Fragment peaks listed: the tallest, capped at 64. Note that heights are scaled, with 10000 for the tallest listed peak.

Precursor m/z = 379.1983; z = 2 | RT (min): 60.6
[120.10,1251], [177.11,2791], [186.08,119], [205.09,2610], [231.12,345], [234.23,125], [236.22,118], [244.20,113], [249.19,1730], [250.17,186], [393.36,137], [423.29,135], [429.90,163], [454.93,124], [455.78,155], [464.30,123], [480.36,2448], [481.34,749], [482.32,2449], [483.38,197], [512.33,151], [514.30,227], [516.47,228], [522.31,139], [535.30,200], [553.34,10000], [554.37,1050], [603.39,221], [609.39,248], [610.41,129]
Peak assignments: y4 = 482.32 | y5 +A = 553.34 | b2 +GF = 205.09 | a2 = 177.11 | F immonium = 120.10 | y4 iso1 = 483.38 | y5 iso1 = 554.37
Hits:
1. GFAFTSK (confidence 0.98)
Modified residues: none
Calculated monoisotopic mass: 756.3806 Da
Mass error: +1.9 ppm
Bond coverage: 2 of 6
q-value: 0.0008
Species: Bdellovibrio bacteriovorus

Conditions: Recorded for this sample: organism: Bdellovibrio bacteriovorus; material: cells; extract: sucrose gradient top fraction (soluble cytosolic proteins); method: LTQ Orbitrap Velos, CID, 120 min stepped gradient. Proteins were proteolysed with trypsin. Dissociation method: CID. Fragments were measured at unit resolution, so match them within 0.5 m/z.